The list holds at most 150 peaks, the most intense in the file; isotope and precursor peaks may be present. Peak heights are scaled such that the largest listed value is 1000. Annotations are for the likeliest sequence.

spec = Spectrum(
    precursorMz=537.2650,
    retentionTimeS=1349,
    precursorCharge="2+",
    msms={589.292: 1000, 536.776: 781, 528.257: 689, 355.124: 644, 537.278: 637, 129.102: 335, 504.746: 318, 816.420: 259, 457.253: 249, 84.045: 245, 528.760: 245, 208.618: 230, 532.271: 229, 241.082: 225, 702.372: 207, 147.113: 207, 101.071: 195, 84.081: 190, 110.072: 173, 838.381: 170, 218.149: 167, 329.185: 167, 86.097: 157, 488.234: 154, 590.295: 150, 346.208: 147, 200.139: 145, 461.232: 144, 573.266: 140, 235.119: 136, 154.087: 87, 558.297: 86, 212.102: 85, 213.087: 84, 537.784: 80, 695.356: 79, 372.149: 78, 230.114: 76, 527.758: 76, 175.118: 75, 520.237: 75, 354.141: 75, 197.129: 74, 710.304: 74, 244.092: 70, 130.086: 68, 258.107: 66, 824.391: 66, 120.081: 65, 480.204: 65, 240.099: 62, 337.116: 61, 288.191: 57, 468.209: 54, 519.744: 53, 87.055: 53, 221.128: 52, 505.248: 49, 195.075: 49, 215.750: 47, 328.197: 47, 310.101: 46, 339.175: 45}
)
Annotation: 147.113: y1 | 218.149: y2 | 346.208: y3 | 461.232: y4 | 532.271: y5 | 589.292: y6 | 702.372: y7 | 816.420: y8 | 258.107: b2 | 372.149: b3 | 129.102: y1-H2O | 130.086: y1-NH3 | 200.139: y2-H2O | 328.197: y3-H2O | 329.185: y3-NH3 | 240.099: b2-H2O | 241.082: b2-NH3 | 354.141: b3-H2O | 355.124: b3-NH3 | 468.209: b4-NH3 | 710.304: b7-H2O | 101.071: a1 | 230.114: a2 | 528.257: prec-H2O²⁺ | 244.092: internal EN | 84.045: imm. E-H2O | 84.081: imm. K-NH3 | 86.097: imm. L/I | 87.055: imm. N | 528.760: prec-H2O²⁺+i | 590.295: y6+i
Rank 1: QENLGADQAK
Assignment confidence: 99%
Lower-ranked matches: none in contention
Modified residues: none
Elemental formula: C43H72N14O18
Monoisotopic mass: 1072.5149 Da
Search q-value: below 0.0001
Protein match: SurA-like protein (RAM_42195, A0A9R0P5Y0)
Protein positions: 92-101
Measured neutral mass: 1072.515 Da
Order not fixed by the main ion series: Q1-E2

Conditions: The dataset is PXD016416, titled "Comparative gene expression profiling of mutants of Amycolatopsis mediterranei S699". Organism: Amycolatopsis mediterranei S699. Experimental condition: material: cells. The digest was prepared with trypsin. These spectra were measured on Q Exactive.